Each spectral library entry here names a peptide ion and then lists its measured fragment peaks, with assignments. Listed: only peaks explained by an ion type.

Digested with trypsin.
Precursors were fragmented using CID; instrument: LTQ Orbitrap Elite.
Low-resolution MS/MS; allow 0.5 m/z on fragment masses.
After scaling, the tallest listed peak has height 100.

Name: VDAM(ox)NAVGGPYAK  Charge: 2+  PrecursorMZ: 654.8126
[478.18,13] <y4>
[512.35,6] <y10++>
[519.27,7] <a5>
[530.18,8] <b5-NH3>
[535.27,24] <y5>
[592.29,100] <y6>
[593.37,6] <y6 iso1>
[600.09,12] <b6-H2O>
[601.21,17] <b6-NH3>
[618.23,24] <b6>
[619.09,12] <b6 iso1>
[645.51,86] <parent-H2O++>
[691.42,62] <y7>
[717.25,25] <b7>
[757.29,7] <b8-NH3>
[762.46,18] <y8>
[774.41,6] <b8>
[876.47,28] <y9>
[1023.45,11] <y10>
[1162.53,11] <b12>
Probability: 90%

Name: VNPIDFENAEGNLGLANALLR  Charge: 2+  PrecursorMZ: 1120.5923
[586.49,21] <y5>
[587.39,5] <y5 iso1>
[657.44,20] <y6>
[770.56,14] <y7>
[771.53,5] <y7 iso1>
[787.39,5] <a7>
[810.59,5] <y8-NH3>
[815.36,7] <b7>
[827.54,45] <y8>
[828.62,20] <y8 iso1>
[940.67,19] <y9>
[941.54,7] <y9 iso1>
[1000.51,5] <b9>
[1014.35,100] <y19++>
[1054.71,10] <y10>
[1055.73,6] <y10 iso1>
[1240.74,32] <y12>
[1241.80,15] <y12 iso1>
[1300.57,6] <b12>
[1311.82,12] <y13>
[1312.86,9] <y13 iso1>
[1396.63,13] <b13-NH3>
[1397.70,10] <b13-NH3 iso1>
[1413.63,18] <b13>
[1414.69,13] <b13 iso1>
[1425.84,17] <y14>
[1426.79,13] <y14 iso1>
[1554.79,10] <y15>
[1555.75,10] <y15 iso1>
[1816.84,7] <y17>
Probability: 99%

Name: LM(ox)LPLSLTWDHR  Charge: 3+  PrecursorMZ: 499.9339
[261.07,9] <b2>
[307.33,2] <y4++>
[312.15,9] <y2>
[357.84,9] <y5++>
[374.21,5] <b3>
[427.26,4] <y3>
[471.33,3] <b4>
[563.00,42] <y9++>
[610.57,13] <y10-H2O++>
[613.36,9] <y4>
[614.43,3] <y4 iso1>
[619.54,100] <y10++>
[671.29,4] <b6>
[693.06,21] <y11++>
[714.38,8] <y5>
[715.33,3] <y5 iso1>
[784.62,4] <b7>
Probability: 99%

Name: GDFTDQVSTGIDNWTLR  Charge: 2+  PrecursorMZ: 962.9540
[689.50,16] <y5>
[745.43,10] <b7-H2O>
[763.27,28] <b7>
[803.53,8] <y14++>
[804.52,36] <y6>
[917.57,11] <y7>
[933.45,11] <b9-H2O>
[974.58,38] <y8>
[1075.68,34] <y9>
[1121.75,9] <b11>
[1162.61,100] <y10>
[1261.70,20] <y11>
[1536.63,9] <b14>
Probability: 99%

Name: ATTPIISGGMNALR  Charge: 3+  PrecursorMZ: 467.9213
[175.01,14] <y1>
[274.15,16] <b3>
[288.12,13] <y2>
[359.51,43] <y7++ or y3>
[403.14,100] <y8++>
[473.21,33] <y4>
[484.22,10] <b5>
[564.89,31] <y11++>
[587.36,31] <y5-NH3>
[588.31,11] <y5-NH3 iso1>
[597.37,26] <b6>
[615.49,26] <y12++>
[661.37,13] <y6>
Probability: 99%

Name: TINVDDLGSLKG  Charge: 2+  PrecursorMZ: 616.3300
[187.15,12] <a2 or y2-NH3>
[215.08,8] <b2>
[400.31,4] <a4>
[404.32,3] <y4>
[411.25,2] <b4-NH3>
[428.31,6] <b4>
[461.36,8] <y5>
[509.28,9] <y10++>
[543.32,4] <b5>
[565.89,2] <y11++>
[574.39,5] <y6>
[607.12,26] <parent-H2O++>
[658.34,4] <b6>
[689.48,5] <y7>
[753.55,3] <b7-H2O>
[771.40,5] <b7>
[804.48,36] <y8>
[828.54,2] <b8>
[903.49,16] <y9>
[915.53,2] <b9>
[1010.61,8] <b10-H2O>
[1017.57,100] <y10>
[1018.64,4] <y10 iso1>
[1028.58,11] <b10>
Probability: 99%